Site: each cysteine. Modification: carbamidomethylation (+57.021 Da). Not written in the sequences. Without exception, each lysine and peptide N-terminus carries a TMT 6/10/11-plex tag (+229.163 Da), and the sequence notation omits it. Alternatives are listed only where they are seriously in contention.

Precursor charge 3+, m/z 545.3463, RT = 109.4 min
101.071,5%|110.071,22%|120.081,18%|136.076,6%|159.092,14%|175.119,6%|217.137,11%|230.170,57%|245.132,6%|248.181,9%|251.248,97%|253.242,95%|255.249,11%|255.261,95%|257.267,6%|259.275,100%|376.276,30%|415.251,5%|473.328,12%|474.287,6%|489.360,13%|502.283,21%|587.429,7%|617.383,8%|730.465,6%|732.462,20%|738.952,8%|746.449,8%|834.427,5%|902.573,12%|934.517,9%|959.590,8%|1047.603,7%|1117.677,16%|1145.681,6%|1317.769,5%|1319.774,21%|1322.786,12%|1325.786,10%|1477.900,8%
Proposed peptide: KISDGWIK (0.99)
Precursor mass error: -0.1 ppm
Share of listed intensity explained: 24%
Protein: Uncharacterized protein (MGAL_10B092279B, A0A8B6EY31)
Species: Mytilus galloprovincialis
Observed mass: 1633.017 Da
Residues whose order the peaks leave open: S3-D4
Assignments: 230.170 = intact tag; 376.276 = y1; 732.462 = y4; 1117.677 = a6; 159.092 = imm(W); 489.360 = y2; 902.573 = b4; 934.517 = y6; 959.590 = b5; 587.429 = b1; 1047.603 = y7; 1145.681 = b6

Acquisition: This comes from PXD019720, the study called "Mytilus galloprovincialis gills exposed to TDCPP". The origin of the sample is Mytilus galloprovincialis. Sample conditions: run type: fraction series; material: gills; mixed conditions: control, solvent control (acetone) and TDCPP 10 µg/L at 7 and 28 days; extract: high pH reversed-phase peptide fraction; fraction: fraction 7. Enzyme used for proteolysis: trypsin. Spectrometer: LTQ Orbitrap Elite.